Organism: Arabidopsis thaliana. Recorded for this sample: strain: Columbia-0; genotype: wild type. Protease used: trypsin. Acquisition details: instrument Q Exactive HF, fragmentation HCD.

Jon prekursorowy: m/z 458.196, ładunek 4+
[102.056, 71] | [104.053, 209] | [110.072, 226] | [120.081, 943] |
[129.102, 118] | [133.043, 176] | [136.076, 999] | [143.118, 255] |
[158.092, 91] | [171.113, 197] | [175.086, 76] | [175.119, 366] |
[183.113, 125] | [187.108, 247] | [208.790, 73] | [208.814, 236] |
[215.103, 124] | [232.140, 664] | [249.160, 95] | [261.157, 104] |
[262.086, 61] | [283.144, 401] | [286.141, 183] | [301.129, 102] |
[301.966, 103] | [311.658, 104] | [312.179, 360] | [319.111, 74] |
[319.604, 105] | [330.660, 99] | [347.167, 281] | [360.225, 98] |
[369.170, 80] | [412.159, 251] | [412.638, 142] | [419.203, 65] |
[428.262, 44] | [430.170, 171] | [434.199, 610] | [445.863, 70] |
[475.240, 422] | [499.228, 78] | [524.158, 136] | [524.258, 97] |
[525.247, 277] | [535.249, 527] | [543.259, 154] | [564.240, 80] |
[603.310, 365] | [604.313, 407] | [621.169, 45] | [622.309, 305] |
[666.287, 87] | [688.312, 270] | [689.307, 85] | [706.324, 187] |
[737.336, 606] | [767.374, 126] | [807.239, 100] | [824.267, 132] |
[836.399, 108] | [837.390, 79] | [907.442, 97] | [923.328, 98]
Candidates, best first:
1) C[Pyro-carbamidomethyl]ENHNADVAVDFYHR (leaning, 70%)
Observed mass: 1828.755 Da
Annotated peaks: y1 +R = 175.12 | y2 +H = 312.18 | y3 +Y = 475.24 | y4 +F = 622.31 | y4²⁺ = 311.66 | y5 +D = 737.34 | y5²⁺ = 369.17 | y6 +V = 836.40 | y7 +A = 907.44 | b4 = 524.16 | b5²⁺ +N = 319.60 | b7 +AD = 824.27 | b7²⁺ = 412.64 | b8 +V = 923.33 | y1-NH3 = 158.09 | b5-NH3 = 621.17 | b7-NH3 = 807.24 | internal ADV = 286.14 | immonium E = 102.06 | immonium H = 110.07 | immonium F = 120.08 | immonium Y = 136.08